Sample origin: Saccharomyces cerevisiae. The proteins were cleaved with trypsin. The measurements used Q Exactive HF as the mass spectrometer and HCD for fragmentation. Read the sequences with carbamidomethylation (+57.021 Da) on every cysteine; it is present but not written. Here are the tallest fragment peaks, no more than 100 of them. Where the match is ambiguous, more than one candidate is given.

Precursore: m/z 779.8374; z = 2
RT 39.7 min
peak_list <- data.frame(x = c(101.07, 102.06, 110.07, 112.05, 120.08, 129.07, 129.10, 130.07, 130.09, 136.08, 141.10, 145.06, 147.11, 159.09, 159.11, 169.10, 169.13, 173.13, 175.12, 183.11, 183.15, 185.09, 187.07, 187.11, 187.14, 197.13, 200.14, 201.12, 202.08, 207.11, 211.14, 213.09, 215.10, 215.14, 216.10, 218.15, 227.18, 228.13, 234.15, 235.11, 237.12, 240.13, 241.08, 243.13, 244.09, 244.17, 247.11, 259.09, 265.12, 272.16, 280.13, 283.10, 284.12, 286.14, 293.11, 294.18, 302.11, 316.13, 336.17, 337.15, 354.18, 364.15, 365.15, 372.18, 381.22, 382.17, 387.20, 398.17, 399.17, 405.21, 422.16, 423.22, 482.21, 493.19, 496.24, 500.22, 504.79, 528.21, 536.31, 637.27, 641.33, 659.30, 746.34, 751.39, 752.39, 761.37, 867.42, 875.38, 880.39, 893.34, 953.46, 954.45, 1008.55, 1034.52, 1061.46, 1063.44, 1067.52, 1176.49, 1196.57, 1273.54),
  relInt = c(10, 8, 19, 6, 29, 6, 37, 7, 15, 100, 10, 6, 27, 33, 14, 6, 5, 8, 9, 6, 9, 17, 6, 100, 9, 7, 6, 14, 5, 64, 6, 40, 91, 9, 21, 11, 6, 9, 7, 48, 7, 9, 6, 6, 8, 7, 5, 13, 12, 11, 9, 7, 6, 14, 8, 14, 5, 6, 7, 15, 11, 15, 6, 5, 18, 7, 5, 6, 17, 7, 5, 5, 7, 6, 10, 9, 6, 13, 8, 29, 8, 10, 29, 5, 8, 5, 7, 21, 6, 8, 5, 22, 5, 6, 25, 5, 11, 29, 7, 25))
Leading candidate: DVAPDWESYDYAK
Match probability: 0.99
Calculated mass: 1557.6624 Da | Precursor error: -1.4 ppm | Intensity explained: 59% | Backbone bonds with an ion: 11 of 12 | Protein: Elongation factor 1-gamma 1 (CAM1, P29547) | Peptide ends: one end was not made by the enzyme | Residues whose order the peaks leave open: D1-V2
Peak labels:
  187.11 a2
  136.08 Y immonium
  215.10 b2
  207.11 YA-CO internal
  235.11 YA internal
  213.09 PD internal
  129.10 y1-H2O
  159.09 W immonium
  746.34 y6
  637.27 y10++
  1176.49 y9
  147.11 y1
  1061.46 y8
  1273.54 y10
  875.38 y7
  381.22 y3
  185.09 PD-CO internal
  130.09 y1-NH3
  286.14 b3
  201.12 y2-NH3
  528.21 PDWE internal
  218.15 y2
  141.10 AP-CO internal
  496.24 y4
  659.30 y5
  102.06 E immonium
  169.10 AP internal
  200.14 y2-H2O
  284.12 APD internal
  302.11 DW internal
  1063.44 b9